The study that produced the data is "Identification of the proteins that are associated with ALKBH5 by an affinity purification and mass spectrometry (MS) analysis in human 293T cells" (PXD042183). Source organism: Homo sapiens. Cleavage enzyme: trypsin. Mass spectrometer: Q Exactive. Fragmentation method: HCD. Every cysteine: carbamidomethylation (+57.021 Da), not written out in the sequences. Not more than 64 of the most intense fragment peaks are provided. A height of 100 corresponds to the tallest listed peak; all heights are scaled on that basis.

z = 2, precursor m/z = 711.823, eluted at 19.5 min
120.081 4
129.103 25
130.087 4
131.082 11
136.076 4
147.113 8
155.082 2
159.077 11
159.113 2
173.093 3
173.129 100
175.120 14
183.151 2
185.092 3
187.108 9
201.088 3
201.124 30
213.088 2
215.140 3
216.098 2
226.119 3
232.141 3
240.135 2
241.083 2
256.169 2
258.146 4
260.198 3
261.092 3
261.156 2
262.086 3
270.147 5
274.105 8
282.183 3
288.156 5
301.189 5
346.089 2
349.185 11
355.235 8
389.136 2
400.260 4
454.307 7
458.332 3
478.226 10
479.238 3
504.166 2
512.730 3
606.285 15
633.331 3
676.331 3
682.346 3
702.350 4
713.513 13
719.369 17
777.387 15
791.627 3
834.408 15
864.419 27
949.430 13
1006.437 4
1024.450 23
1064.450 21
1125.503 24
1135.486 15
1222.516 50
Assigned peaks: 175.120 y1, 349.185 y3, 478.226 y4, 606.285 y5, 719.369 y6, 949.430 y8, 1064.450 y9, 1135.486 y10, 1222.516 y11, 201.124 b2, 288.156 b3, 702.350 y6-NH3, 270.147 b3-H2O, 173.129 a2, 131.082 internal SA-CO, 159.077 internal SA, 274.105 internal SAD, 346.089 internal DDD
Candidate peptides:
  SISADDDLQESSR | 99%
Chemical formula: C55H91N17O27
Intensity explained: 55%
Bond coverage: 9 of 12
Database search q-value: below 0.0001
Protein match: Negative elongation factor E (NELFE, P18615)
Residues the ladder does not order: S1-I2